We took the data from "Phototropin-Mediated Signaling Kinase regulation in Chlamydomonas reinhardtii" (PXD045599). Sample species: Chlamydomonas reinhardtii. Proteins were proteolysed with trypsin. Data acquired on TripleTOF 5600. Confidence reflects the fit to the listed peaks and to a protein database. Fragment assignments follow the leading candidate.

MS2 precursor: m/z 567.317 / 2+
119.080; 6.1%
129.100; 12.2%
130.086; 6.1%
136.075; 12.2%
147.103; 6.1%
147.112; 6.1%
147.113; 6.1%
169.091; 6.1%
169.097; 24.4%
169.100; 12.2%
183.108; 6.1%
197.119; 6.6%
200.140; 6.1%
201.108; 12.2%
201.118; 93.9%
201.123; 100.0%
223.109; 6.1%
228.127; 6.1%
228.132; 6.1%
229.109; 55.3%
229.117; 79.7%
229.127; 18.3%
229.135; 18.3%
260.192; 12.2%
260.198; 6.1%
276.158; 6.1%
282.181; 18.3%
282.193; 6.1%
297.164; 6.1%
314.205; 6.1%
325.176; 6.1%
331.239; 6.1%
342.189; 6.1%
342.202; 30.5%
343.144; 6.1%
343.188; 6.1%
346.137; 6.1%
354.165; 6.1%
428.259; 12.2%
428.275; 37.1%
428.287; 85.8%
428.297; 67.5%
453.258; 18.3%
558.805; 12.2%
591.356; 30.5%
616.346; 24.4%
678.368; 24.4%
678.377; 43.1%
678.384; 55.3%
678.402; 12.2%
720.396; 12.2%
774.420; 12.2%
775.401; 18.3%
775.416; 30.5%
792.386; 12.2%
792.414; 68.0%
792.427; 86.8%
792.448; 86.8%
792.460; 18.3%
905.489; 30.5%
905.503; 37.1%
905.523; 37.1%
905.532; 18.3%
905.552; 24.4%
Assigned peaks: 147.113 is y1 +K, 260.198 is y2 +I, 331.239 is y3 +A, 428.287 is y4 +P, 591.356 is y5 +Y, 678.384 is y6 +S, 792.427 is y7 +N, 905.503 is y8 +L, 453.258 is y8^2+, 229.117 is b2 +DL, 342.202 is b3 +L, 130.086 is y1-NH3, 774.420 is y7-H2O, 775.401 is y7-NH3, 201.123 is a2, 314.205 is a3, 558.805 is precursor-NH3^2+, 282.181 is int(PAI), 136.075 is Imm-Y
Assignment: DLLNSYPAIK - confident, 99%
Modifications: none
Elemental formula: C52H84N12O16
Monoisotopic mass: 1132.6128 Da
Intensity explained: 40%
Bond coverage: 8 of 9
Protein's organism: Chlamydomonas reinhardtii
Precursor neutral mass: 1132.619 Da
Order taken from the database: D1-L2